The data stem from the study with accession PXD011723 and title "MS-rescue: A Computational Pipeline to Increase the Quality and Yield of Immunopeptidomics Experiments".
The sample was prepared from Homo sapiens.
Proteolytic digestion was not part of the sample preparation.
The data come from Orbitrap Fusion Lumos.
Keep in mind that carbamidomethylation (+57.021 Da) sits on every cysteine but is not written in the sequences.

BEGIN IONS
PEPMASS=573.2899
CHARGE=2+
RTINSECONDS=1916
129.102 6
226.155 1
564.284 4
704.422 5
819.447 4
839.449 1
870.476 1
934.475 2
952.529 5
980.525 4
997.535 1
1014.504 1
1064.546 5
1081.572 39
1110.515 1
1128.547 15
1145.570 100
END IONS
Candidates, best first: {"NPDDRRIIM[Oxidation]": "probable"}
PTMs: oxidation on M9; Chemical formula: C46H80N16O16S; Error: -0.6 ppm; Share of listed intensity explained: 65%; Bonds covered: 4 of 8; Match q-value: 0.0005; Protein: Thymidylate synthase (TYMS, P04818); Species: Homo sapiens; Order taken from the database: N1-P2, R5-I8
Ions assigned: precursor-H2O^2 (564.284), y(5) (704.422), y(6) (819.447), y(7)-CH4SO (870.476), y(7) (934.475), a(8) (952.529), b(8) (980.525), y(8)-NH3 (1014.504), precursor (1145.570)